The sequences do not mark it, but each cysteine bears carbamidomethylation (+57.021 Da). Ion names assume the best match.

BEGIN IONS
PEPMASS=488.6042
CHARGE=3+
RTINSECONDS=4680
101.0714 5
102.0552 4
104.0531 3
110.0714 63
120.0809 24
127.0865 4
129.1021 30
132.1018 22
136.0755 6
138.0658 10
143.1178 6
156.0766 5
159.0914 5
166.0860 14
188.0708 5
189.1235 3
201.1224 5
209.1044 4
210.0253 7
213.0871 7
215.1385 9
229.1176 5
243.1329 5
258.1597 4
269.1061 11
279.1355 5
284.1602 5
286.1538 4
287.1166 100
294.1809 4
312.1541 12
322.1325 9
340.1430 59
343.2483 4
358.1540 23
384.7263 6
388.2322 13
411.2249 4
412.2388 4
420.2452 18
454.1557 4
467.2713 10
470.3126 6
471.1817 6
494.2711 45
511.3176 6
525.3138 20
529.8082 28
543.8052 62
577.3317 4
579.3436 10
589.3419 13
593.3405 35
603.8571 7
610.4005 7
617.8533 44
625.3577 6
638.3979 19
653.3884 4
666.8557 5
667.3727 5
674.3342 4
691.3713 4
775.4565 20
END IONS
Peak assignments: 104.0531 immonium M, 110.0714 immonium H, 127.0865 b2-NH3++, 132.1018 y1, 215.1385 y2-CH4SO, 279.1355 y2, 312.1541 int. PDV, 388.2322 b7++, 411.2249 int. PDVV, 467.2713 precursor-CH4SO+++, 494.2711 b9++, 525.3138 b5, 543.8052 b10++, 593.3405 b11++, 610.4005 a6, 625.3577 y6-CH4SO, 638.3979 b6, 666.8557 b12++, 775.4565 b7
Interpretation: RLASPIHPDVVM[Oxidation]L (confidence 99%)
Molecular formula: C65H110N18O18S
Explained intensity: 40%
Bond coverage: 7 of 12
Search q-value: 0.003
From protein: Excitatory amino acid transporter 2 (SLC1A2, P43004)
Taxon: Homo sapiens
Neutral mass: 1462.791 Da
Stretches of unproven order: R1-P5, P8-D9

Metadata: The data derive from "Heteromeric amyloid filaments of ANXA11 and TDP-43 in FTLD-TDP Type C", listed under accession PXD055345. Sample: Homo sapiens. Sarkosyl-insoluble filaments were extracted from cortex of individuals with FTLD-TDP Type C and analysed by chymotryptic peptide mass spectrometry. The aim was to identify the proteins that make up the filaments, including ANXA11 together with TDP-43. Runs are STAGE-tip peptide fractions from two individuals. Conditions of this sample: material: prefrontal cortex, sarkosyl-insoluble filament extract; clinical group: FTLD-TDP type C; extract: sarkosyl-insoluble, chymotrypsin digest; fraction: 1. The digesting enzyme was chymotrypsin. Mass spectrometer Q Exactive Plus, fragmentation HCD.